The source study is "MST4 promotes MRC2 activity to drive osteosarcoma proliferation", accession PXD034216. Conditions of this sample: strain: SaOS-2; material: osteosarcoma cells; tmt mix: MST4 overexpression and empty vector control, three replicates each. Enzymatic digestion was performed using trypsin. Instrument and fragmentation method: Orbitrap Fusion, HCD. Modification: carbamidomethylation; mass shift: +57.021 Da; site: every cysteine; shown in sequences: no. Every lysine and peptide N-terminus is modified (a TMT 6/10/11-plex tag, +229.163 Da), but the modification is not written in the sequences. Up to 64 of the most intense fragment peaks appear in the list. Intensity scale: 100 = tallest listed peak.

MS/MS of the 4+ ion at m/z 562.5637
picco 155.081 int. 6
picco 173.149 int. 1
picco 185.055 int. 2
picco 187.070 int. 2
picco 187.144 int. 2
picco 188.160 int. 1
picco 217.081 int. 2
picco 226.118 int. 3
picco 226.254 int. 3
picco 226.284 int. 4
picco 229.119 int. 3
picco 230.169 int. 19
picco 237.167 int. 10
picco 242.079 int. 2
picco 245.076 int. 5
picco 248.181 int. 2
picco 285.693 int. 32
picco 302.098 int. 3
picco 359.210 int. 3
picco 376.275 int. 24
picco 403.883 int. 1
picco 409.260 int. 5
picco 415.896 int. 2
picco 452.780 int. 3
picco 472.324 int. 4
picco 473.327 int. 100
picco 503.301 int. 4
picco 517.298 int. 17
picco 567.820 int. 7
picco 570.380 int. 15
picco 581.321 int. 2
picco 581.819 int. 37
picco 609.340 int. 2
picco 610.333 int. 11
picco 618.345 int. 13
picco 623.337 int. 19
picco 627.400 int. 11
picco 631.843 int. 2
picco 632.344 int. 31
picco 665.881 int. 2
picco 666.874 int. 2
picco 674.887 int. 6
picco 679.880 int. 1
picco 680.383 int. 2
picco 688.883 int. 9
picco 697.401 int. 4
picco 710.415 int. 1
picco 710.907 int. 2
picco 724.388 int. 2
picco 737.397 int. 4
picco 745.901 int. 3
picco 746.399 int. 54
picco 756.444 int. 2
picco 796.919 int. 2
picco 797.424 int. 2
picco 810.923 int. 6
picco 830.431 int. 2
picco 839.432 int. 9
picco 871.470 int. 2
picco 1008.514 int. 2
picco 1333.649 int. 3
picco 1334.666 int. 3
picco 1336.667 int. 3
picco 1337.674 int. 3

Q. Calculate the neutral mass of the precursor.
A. 2246.226 Da, from (m/z − 1.00728) × 4.

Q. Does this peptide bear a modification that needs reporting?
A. The answer is no.

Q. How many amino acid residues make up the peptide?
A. The peptide has 14 residues.

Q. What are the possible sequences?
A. {"ETKSEETLDEGPPK": "very strong, 99%"}

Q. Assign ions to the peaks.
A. y2 473.327, b9 2+ 746.399, b6 2+ 581.819, y3 2+ 285.693, b7 2+ 632.344, y1 376.275, whole tag 230.169, b7-H2O 2+ 623.337, b5 2+ 517.298, y3 570.380, y4 627.400, y2 2+ 237.167, b8 2+ 688.883, b11 2+ 839.432, b10 2+ 810.923, int(GP) 155.081, int(DE) 245.076, b3 2+ 409.260, b9-H2O 2+ 737.397, int(LD) 229.119, b4 2+ 452.780, int(DEG) 302.098, b1 359.210, int(SE) 217.081, b11-H2O 2+ 830.431, y5 756.444, y6 871.470, b8-H2O 2+ isotope 680.383, int(EG) 187.070, b8-H2O 2+ 679.880

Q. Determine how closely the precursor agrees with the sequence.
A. Calc. m/z 562.5635, error +0.3 ppm.